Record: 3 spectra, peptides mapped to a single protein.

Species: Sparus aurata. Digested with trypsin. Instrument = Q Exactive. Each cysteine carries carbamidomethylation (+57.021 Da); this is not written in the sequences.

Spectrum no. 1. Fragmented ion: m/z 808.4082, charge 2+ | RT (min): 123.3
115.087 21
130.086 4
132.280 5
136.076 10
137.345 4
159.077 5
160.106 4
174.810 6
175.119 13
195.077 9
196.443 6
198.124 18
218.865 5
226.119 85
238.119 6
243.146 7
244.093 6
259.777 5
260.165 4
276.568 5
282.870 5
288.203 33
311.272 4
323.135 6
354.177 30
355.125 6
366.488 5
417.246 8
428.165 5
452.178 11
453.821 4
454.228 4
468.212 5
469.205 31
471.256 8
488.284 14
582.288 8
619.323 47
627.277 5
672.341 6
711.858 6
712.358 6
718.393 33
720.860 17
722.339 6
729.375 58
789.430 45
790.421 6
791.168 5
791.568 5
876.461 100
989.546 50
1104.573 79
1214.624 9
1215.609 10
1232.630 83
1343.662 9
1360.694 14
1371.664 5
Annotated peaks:
ion	m/z
b2	159.077
y1	175.119
int. PQ-CO	198.124
int. PQ	226.119
b3-H2O	238.119
int. QD	244.093
y2	288.203
int. PQQ	354.177
y3	417.246
int. PQQD	469.205
y4-NH3	471.256
y4	488.284
int. PQQDL	582.288
y5	619.323
b6	627.277
y12-NH3^2	672.341
y6	718.393
y13-NH3^2	720.860
y13^2	729.375
y7	789.430
y8	876.461
y9	989.546
y10	1104.573
y11-H2O	1214.624
y11-NH3	1215.609
y11	1232.630
y12-NH3	1343.662
y12	1360.694
Proposed peptide: ASPQQDLSAVMAEIR
P(correct): 99%

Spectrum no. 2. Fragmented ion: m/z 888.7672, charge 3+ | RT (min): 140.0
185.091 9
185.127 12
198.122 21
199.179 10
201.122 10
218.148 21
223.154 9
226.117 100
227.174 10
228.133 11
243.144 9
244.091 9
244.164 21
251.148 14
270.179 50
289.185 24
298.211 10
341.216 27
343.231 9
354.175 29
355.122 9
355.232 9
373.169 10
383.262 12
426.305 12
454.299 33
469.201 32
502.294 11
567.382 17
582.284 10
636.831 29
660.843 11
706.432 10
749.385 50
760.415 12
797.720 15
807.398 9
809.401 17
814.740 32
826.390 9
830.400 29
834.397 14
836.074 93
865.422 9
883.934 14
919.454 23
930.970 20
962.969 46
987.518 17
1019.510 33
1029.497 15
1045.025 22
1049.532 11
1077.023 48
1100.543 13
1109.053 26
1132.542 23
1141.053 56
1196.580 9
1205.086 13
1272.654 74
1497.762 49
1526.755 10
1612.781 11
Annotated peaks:
ion	m/z
y2-NH3	201.122
y2	218.148
a3	228.133
y3	289.185
int. PQQ	354.175
int. PQQD	469.201
y5	502.294
int. PQQDL	582.284
y11^2	660.843
b15^2	807.398
y14^2	834.397
y22^3	836.074
y15^2	883.934
y16^2	919.454
y17-CH4SO^2	930.970
y17^2	962.969
y18-CH4SO^2	987.518
y18^2	1019.510
y19-CH4SO^2	1045.025
y19^2	1077.023
y20-CH4SO^2	1109.053
y20-NH3^2	1132.542
y20^2	1141.053
y21^2	1205.086
Proposed peptide: ASPQQDLSAVM(+15.99)AEIREQYENVAAK
P(correct): 99%

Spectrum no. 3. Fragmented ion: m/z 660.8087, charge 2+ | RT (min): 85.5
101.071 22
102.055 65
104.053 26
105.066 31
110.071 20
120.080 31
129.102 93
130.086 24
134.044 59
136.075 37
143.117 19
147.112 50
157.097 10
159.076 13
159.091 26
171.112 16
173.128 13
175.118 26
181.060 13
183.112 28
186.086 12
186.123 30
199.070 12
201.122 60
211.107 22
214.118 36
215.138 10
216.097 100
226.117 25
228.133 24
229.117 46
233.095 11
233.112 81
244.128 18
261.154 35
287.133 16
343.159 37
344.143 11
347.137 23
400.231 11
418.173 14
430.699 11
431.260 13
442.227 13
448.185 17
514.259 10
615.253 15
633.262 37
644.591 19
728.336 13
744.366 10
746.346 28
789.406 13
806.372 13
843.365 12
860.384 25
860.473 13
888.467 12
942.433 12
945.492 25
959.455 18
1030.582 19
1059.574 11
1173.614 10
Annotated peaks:
ion	m/z
Imm-Q	101.071
Imm-E	102.055
Imm-M	104.053
y1	134.044
b2-NH3	199.070
b2	216.097
y2	233.112
int. TGQ	287.133
int. NVE	343.159
y3-H2O	344.143
b3	347.137
int. QMTG	418.173
int. NVEV	442.227
b4	448.185
b6-H2O	615.253
b6	633.262
b7-H2O	728.336
b7	746.346
b8-NH3	843.365
b8	860.384
b9-NH3	942.433
b9	959.455
Proposed peptide: SQMTGQINVEVD
P(correct): 99%

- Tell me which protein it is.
  Keratin 15 (krt94, A0A671TYG0).

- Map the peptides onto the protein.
  SQMTGQINVEVD (261-272), ASPQQDLSAVMAEIR (273-287), ASPQQDLSAVMAEIREQYENVAAK (273-296).

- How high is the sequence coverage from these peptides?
  36 out of 457 residues (8%).